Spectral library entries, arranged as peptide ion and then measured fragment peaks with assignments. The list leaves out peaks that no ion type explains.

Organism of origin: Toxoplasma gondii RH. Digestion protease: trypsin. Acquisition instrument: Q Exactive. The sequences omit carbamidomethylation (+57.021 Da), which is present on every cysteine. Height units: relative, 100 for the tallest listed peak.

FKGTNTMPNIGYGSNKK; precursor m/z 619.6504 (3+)
129.102 100 y1-H2O
130.086 9 y1-NH3
136.076 28 imm. Y
147.113 15 y1
184.108 4 internal-PN-CO
212.103 31 internal-PN
276.170 9 b2
533.307 24 y5
539.286 4 y10^2
631.314 7 b6-H2O
649.333 16 b6
696.368 13 y6
753.391 48 y7
763.355 4 b7-NH3
780.377 18 b7
849.435 7 y8-NH3
866.478 16 y8
963.504 4 y9-NH3
980.511 4 y9
991.474 16 b9
1060.541 8 y10-NH3
1077.567 27 y10
Assignment confidence: 99%

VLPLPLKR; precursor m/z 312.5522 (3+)
70.065 100 imm. P
72.081 79 imm. V
84.081 1 imm. K-NH3
86.097 79 imm. L/I
175.119 19 y1
183.150 80 internal-LP-CO
185.165 47 a2
211.144 24 internal-LP
213.159 6 b2
257.179 19 y4^2
286.187 4 y2-NH3
303.215 4 y2
362.248 3 y6^2
416.298 6 y3
496.328 6 y4-NH3
513.351 81 y4
626.430 4 y5
Assignment confidence: 99%

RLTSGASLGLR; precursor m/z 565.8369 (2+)
86.097 91 imm. L/I
112.087 14 imm. R-NH3
157.109 28 y1-H2O
158.093 37 y1-NH3
175.119 88 y1
328.198 12 y3-NH3
556.831 12 p-H2O^2
557.326 100 p-NH3^2
673.374 14 b7
760.433 11 y8
843.464 31 b9
861.482 25 y9
974.553 12 y10
Assignment confidence: 99%